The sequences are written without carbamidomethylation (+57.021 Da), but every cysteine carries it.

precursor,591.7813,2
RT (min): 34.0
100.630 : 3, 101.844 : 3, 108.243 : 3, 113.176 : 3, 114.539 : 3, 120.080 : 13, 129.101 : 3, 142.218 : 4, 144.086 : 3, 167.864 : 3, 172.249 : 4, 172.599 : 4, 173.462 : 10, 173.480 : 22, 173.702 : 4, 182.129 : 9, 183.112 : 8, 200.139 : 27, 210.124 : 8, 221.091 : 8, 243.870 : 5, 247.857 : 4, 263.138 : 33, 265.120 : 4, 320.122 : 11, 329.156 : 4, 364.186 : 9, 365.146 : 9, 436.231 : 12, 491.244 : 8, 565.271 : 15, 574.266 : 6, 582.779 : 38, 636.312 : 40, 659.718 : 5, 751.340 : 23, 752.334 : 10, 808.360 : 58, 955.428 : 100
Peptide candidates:
#1 QVFGDAEFNR (confidence 0.99)
Mods: none | Formula: C52H75N15O17 | Theoretical neutral mass: 1181.5465 Da | Mass error: +1.3 ppm | Bond coverage: 6 of 9 | Protein: Threonine synthase (SJAG_00432, B6JVL7) | Position in protein: 216-225 | Measured neutral mass: 1181.548 Da
Ions assigned: 120.080 is immonium F; 200.139 is a2; 210.124 is b2-H2O; 320.122 is FGD internal; 436.231 is y3; 565.271 is y4; 582.779 is p-H2O++; 636.312 is y5; 751.340 is y6; 808.360 is y7; 955.428 is y8

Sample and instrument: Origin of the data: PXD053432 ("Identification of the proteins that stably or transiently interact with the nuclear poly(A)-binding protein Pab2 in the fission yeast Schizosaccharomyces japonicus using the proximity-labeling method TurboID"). Derived from Schizosaccharomyces japonicus. The study asks which proteins stably or transiently associate with the nuclear poly(A)-binding protein Pab2 in fission yeast Schizosaccharomyces japonicus, as part of work on Pab2's role in centromeric heterochromatin. Biotinylated proteins from a strain expressing Pab2-TurboID were compared with those from the untagged parental strain. Recorded for this sample: material: vegetative cells; genotype: parental strain (untagged); treatment: no bait (parental control); extract: streptavidin enrichment of biotinylated proteins. Protein digestion was performed with trypsin. Instrument: Orbitrap Fusion (fragmentation by HCD).